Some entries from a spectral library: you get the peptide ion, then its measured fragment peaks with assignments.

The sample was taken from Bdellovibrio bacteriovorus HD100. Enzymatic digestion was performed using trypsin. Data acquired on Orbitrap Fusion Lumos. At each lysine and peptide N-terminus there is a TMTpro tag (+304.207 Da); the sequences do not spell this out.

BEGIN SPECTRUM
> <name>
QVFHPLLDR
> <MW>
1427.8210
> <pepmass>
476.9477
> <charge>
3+
mz 110.0711 intensity 40.19 = imm H
mz 175.1187 intensity 85.48 = y1
mz 211.1440 intensity 6.00 = int. PL
mz 225.0429 intensity 2.78
mz 226.8219 intensity 43.47
mz 230.1694 intensity 4.31
mz 233.1656 intensity 2.80
mz 233.1803 intensity 3.76
mz 239.0953 intensity 2.46
mz 255.1089 intensity 2.50
mz 273.1195 intensity 16.16 = y2-NH3
mz 290.1455 intensity 7.20 = y2
mz 300.0617 intensity 4.41
mz 305.2137 intensity 6.46 = whole tag
mz 307.1862 intensity 6.35 = y5++
mz 324.2262 intensity 2.77 = int. PLL
mz 328.2324 intensity 2.00
mz 330.1929 intensity 2.24
mz 376.1864 intensity 3.05
mz 376.2188 intensity 2.29
mz 376.2876 intensity 3.86
mz 403.2296 intensity 10.67 = y3
mz 404.2823 intensity 17.18
mz 408.7374 intensity 4.23 = b4++
mz 418.2982 intensity 8.54
mz 420.1862 intensity 13.38
mz 433.2725 intensity 46.69 = b1
mz 468.2846 intensity 4.82
mz 504.3456 intensity 8.43 = a2
mz 511.2979 intensity 5.07
mz 516.3129 intensity 13.21 = y4
mz 516.3607 intensity 4.31
mz 517.3661 intensity 31.55
mz 519.3447 intensity 5.22
mz 532.3408 intensity 50.18 = b2
mz 550.2976 intensity 4.29
mz 596.3406 intensity 5.68 = y5-NH3
mz 613.3659 intensity 78.68 = y5
mz 618.4179 intensity 2.90
mz 636.4419 intensity 2.42
mz 649.3632 intensity 2.90
mz 651.4154 intensity 13.49 = a3
mz 664.4369 intensity 10.43
mz 679.4097 intensity 38.51 = b3
mz 690.4558 intensity 3.74
mz 775.4121 intensity 12.39
mz 779.4667 intensity 28.65
mz 781.4320 intensity 11.55
mz 792.4367 intensity 75.51
mz 796.4463 intensity 85.16
mz 798.4548 intensity 100.00 = b4-H2O
mz 816.4673 intensity 4.43 = b4
mz 820.4282 intensity 2.67
mz 822.4366 intensity 7.53
mz 824.4432 intensity 8.39
mz 826.4496 intensity 7.85
mz 859.2090 intensity 1.94
mz 897.4945 intensity 7.51 = y7
mz 996.5590 intensity 5.08 = y8
mz 1156.0002 intensity 3.00
END SPECTRUM
Est. probability: 99%

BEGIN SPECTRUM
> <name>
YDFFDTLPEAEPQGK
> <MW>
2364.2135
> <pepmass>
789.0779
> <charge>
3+
mz 120.0803 intensity 13.90 = imm F
mz 226.1177 intensity 8.04 = int. PQ
mz 226.8142 intensity 16.91
mz 226.8303 intensity 12.82
mz 227.1019 intensity 28.91 = int. PE
mz 230.1699 intensity 6.03
mz 243.1517 intensity 30.74
mz 263.1022 intensity 4.83 = int. DF
mz 271.1466 intensity 36.08
mz 298.1387 intensity 29.83 = int. PEA
mz 305.2130 intensity 7.15 = whole tag
mz 309.6973 intensity 8.48
mz 310.1909 intensity 4.81 = y3-NH3++
mz 318.7031 intensity 4.91 = y3++
mz 358.7163 intensity 5.56 = y4-NH3++
mz 367.2286 intensity 49.56 = y4++
mz 384.2304 intensity 5.81
mz 388.2871 intensity 4.74
mz 399.1877 intensity 7.34
mz 427.1804 intensity 28.86 = int. PEAE
mz 439.2219 intensity 3.98
mz 450.3138 intensity 3.52
mz 451.3185 intensity 22.63 = y1
mz 468.2761 intensity 8.18 = b1
mz 499.2562 intensity 30.91
mz 508.3398 intensity 56.59 = y2
mz 547.7635 intensity 3.12
mz 564.3604 intensity 3.07
mz 565.3631 intensity 9.67
mz 580.3140 intensity 7.15 = y8++
mz 580.8053 intensity 4.77
mz 583.3027 intensity 31.47 = b2
mz 619.3720 intensity 11.32 = y3-NH3
mz 636.3994 intensity 16.76 = y3
mz 676.3837 intensity 3.25
mz 694.4047 intensity 8.50
mz 702.3754 intensity 3.52 = a3
mz 715.4400 intensity 3.16 = y4-H2O
mz 730.3712 intensity 47.85 = b3
mz 732.4496 intensity 3.49
mz 733.4506 intensity 100.00 = y4
mz 795.4525 intensity 3.79
mz 844.4816 intensity 3.23 = y5-H2O
mz 849.4523 intensity 4.93
mz 851.4717 intensity 3.70
mz 852.4727 intensity 14.15
mz 862.4949 intensity 4.61 = y5
mz 877.4366 intensity 16.85 = b4
mz 933.5311 intensity 6.26 = y6
mz 949.4870 intensity 4.29
mz 966.4994 intensity 3.65
mz 967.4977 intensity 15.65
mz 992.4658 intensity 35.01 = b5
mz 1049.5006 intensity 11.03
mz 1075.5035 intensity 26.66 = b6-H2O
mz 1080.5853 intensity 4.43
mz 1093.5128 intensity 30.42 = b6
mz 1159.6241 intensity 9.88 = y8
mz 1162.5763 intensity 3.98
mz 1178.6014 intensity 5.51 = a7
mz 1188.5831 intensity 11.37 = b7-H2O
mz 1195.6102 intensity 7.81
mz 1206.5970 intensity 22.45 = b7
mz 1308.6919 intensity 5.87
END SPECTRUM
Est. probability: 99%